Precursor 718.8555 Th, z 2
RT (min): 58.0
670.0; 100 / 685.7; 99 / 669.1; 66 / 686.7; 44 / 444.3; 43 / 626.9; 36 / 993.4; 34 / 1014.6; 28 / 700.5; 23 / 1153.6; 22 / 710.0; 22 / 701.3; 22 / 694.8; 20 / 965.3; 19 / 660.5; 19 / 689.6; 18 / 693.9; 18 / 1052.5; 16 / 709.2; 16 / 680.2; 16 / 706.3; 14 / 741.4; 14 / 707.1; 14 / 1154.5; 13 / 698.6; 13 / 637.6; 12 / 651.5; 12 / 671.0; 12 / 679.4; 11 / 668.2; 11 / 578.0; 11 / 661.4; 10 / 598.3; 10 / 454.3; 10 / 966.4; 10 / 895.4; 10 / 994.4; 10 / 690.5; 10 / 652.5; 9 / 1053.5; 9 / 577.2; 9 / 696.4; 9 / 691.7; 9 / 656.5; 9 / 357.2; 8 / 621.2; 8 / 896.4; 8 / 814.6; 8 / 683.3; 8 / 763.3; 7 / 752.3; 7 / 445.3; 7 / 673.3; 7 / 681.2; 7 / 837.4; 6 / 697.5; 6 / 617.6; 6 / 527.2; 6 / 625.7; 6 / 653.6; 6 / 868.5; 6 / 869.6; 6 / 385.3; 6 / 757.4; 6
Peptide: ALVTSGS[Phospho]PAESPLK, probability 0.70; alternatively ALVTS[Phospho]GSPAESPLK, probability 0.30
Too few site-determining ions to place the modification firmly.
Protein match: Capping protein inhibiting regulator of actin like (Cracdl, E9Q3M9) | Protein's organism: Mus musculus
Peak assignments under the best match:
670.0; 100 p-H3PO4++ / 685.7; 99 ? / 669.1; 66 ? / 686.7; 44 ? / 444.3; 43 y4 / 626.9; 36 y12++ / 993.4; 34 b10 / 1014.6; 28 ? / 700.5; 23 ? / 1153.6; 22 y11 / 710.0; 22 p-H2O++ / 701.3; 22 ? / 694.8; 20 ? / 965.3; 19 y9 / 660.5; 19 ? / 689.6; 18 ? / 693.9; 18 ? / 1052.5; 16 y10 / 709.2; 16 ? / 680.2; 16 ? / 706.3; 14 ? / 741.4; 14 y7 / 707.1; 14 ? / 1154.5; 13 y11 isotope / 698.6; 13 ? / 637.6; 12 ? / 651.5; 12 ? / 671.0; 12 ? / 679.4; 11 ? / 668.2; 11 ? / 578.0; 11 ? / 661.4; 10 ? / 598.3; 10 b7-H3PO4 / 454.3; 10 b5-H2O / 966.4; 10 y9 isotope / 895.4; 10 b10-H3PO4 / 994.4; 10 b10 isotope / 690.5; 10 ? / 652.5; 9 ? / 1053.5; 9 y10 isotope / 577.2; 9 y11++ / 696.4; 9 b7 / 691.7; 9 ? / 656.5; 9 ? / 357.2; 8 y3 / 621.2; 8 ? / 896.4; 8 ? / 814.6; 8 ? / 683.3; 8 y13++ / 763.3; 7 ? / 752.3; 7 ? / 445.3; 7 y4 isotope / 673.3; 7 ? / 681.2; 7 ? / 837.4; 6 ? / 697.5; 6 ? / 617.6; 6 ? / 527.2; 6 ? / 625.7; 6 ? / 653.6; 6 ? / 868.5; 6 ? / 869.6; 6 ? / 385.3; 6 b4 / 757.4; 6 ?

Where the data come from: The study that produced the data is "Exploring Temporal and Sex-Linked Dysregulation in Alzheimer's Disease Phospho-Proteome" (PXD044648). The sample analysed here came from Mus musculus. The sample: material: hippocampus; time: 9 months of age; extract: TiO2-enriched phosphopeptides. Cleavage enzyme: trypsin. Fragment spectra were generated by CID and measured on LTQ Orbitrap Elite. Fragment tolerance: 0.5 m/z.